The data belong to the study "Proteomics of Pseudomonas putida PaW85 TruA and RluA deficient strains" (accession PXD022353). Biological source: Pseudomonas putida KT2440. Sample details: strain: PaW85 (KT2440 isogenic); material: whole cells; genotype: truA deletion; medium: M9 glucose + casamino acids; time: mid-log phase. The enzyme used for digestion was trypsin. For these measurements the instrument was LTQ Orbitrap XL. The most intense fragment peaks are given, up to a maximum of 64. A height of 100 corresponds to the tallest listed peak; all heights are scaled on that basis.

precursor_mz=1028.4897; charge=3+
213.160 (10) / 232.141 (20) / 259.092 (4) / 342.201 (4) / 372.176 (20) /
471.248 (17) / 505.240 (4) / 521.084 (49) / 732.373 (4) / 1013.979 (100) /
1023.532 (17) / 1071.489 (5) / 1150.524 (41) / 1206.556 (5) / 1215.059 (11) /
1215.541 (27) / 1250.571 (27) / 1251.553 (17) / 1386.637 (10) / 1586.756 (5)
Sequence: VLEELAEGTDPDDISLGLSMEHGAVSADGR
Match confidence: high
Theoretical neutral mass: 3082.4401 Da
Bond coverage: 13 of 29
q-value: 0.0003
From protein: Uncharacterized protein (PP_5521, A0A140FW75)
Residues: 239-268
Neutral mass: 3082.447 Da
Order not fixed by the main ion series: V1-L2, G8-T9, P11-I14, S15-L16, G17-H22, G23-V25, S26-D28, G29-R30
Peaks accounted for:
* 1013.979 = y20^2
* 1150.524 = y23^2
* 1250.571 = y25^2
* 232.141 = y2
* 372.176 = LEE internal
* 471.248 = b4
* 1251.553 = b12-H2O
* 1215.059 = y24^2
* 213.160 = b2
* 1386.637 = y14
* 1071.489 = y21^2
* 1586.756 = y16
* 1206.556 = y24-NH3^2
* 259.092 = EE internal
* 342.201 = b3
* 505.240 = y5
* 732.373 = y8